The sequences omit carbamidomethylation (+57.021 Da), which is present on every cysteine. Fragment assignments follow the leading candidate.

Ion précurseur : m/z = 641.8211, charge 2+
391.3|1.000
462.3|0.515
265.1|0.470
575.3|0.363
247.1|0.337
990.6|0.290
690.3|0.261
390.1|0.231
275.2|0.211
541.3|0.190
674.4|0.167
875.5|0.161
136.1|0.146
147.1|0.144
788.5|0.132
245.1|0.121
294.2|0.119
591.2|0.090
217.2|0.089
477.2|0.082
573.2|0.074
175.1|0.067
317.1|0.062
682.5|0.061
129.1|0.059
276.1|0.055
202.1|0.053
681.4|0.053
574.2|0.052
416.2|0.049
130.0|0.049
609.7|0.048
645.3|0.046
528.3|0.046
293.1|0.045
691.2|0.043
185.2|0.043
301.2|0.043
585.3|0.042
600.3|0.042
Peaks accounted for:
ion	m/z
y1	147.1
y2	294.2
y3	391.3
y4	462.3
y5	575.3
y6	674.4
y7	788.5
y8	875.5
y9	990.6
b2	293.1
y1-18	129.1
b2-18	275.2
b3-18	390.1
b4-18	477.2
b5-18	591.2
b6-18	690.3
a2	265.1
Y immonium	136.1
Proposed peptide: EYDSNVLAPFK [very high, 99%]
Modified residues: none
Theoretical neutral mass: 1281.6241 Da
Mass error: +2.7 ppm
Share of listed intensity explained: 73%
Cleavages seen: 9 of 10
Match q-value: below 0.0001
Measured neutral mass: 1281.628 Da

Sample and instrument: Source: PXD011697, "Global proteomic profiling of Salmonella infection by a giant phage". The sample under study is from Salmonella phage SPN3US. Cells pelleted, boiled in SDS buffer, separated on 12% SDS-PAGE, each lane cut into six slices, reduced (TCEP), alkylated (iodoacetamide), trypsin digested in gel; HPLC-ESI-MS/MS on Orbitrap Fusion Lumos. Experimental condition: material: cells; medium: M9CA medium with glucose. Digestion: trypsin. Mass spectrometer: Orbitrap Fusion Lumos. Fragments were measured at unit resolution, so match them within 0.5 m/z.